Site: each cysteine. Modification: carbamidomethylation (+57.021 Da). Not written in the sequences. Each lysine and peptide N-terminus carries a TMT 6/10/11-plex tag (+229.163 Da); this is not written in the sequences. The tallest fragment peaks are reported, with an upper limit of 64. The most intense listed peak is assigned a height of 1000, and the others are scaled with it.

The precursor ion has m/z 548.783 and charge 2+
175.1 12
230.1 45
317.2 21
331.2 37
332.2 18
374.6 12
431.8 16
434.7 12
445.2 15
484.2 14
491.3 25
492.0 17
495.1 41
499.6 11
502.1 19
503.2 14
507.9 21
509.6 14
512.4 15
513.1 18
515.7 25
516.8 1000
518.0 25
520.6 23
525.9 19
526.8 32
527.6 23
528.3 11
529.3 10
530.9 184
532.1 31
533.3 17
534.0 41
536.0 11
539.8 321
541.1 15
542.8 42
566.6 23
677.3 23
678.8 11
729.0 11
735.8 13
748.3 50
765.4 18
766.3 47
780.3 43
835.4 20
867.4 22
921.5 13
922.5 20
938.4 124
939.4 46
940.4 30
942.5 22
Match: SGATMASSR
Chance of being right: 99%
Other candidates: nothing close
Modifications: only the fixed ones
Monoisotopic mass: 1095.5545 Da
Cleavages seen: 4 of 8
Source protein: Mitochondrial dicarboxylate carrier (Slc25a10, O89035)
Observed mass: 1095.551 Da
Stretches of unproven order: G2-M5
Interpreted peaks:
- b1, 317.2
- y3-H2O, 331.2
- y5-NH3, 534.0
- p-H2O 2+, 539.8
- b5, 677.3
- b6, 748.3
- y8, 780.3
- b8, 922.5

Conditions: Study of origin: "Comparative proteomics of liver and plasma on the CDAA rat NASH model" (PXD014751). Sample from Rattus norvegicus. Sample details: strain: Han Wistar (RjHan:WI); time: 12 weeks on diet; diet: CDAA and CSAA animals mixed in one TMT plex. The proteins had been digested by trypsin. Acquired on Orbitrap Fusion Lumos with CID. Fragment m/z values are accurate only to about 0.5.